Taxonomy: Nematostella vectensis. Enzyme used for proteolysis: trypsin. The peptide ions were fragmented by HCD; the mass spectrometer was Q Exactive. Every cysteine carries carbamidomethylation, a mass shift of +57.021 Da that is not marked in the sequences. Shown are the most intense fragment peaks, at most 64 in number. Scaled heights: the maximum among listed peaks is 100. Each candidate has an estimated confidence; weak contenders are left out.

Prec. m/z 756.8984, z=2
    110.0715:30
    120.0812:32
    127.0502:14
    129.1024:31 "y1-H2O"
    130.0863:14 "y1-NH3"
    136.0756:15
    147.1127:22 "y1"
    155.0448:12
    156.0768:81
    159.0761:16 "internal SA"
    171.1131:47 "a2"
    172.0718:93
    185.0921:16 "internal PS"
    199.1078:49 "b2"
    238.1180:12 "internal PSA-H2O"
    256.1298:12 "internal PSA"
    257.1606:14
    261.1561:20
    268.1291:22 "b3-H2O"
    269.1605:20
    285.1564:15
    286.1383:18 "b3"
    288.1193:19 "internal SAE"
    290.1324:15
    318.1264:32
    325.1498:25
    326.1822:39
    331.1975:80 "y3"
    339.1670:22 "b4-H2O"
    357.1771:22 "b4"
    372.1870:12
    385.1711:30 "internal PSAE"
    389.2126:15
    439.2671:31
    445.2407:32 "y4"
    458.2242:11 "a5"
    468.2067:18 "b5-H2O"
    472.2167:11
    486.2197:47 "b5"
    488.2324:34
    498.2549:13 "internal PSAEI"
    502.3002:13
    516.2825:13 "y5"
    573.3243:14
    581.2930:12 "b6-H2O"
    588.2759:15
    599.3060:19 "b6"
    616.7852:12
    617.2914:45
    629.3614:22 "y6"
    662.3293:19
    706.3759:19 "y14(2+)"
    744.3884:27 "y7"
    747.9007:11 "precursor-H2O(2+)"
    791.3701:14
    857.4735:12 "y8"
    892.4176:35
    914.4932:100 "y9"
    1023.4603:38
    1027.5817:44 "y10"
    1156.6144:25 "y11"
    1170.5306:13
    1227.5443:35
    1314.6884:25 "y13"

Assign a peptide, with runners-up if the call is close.
TPSAEIGIDLANPSK [very strong]

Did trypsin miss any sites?
Zero missed sites.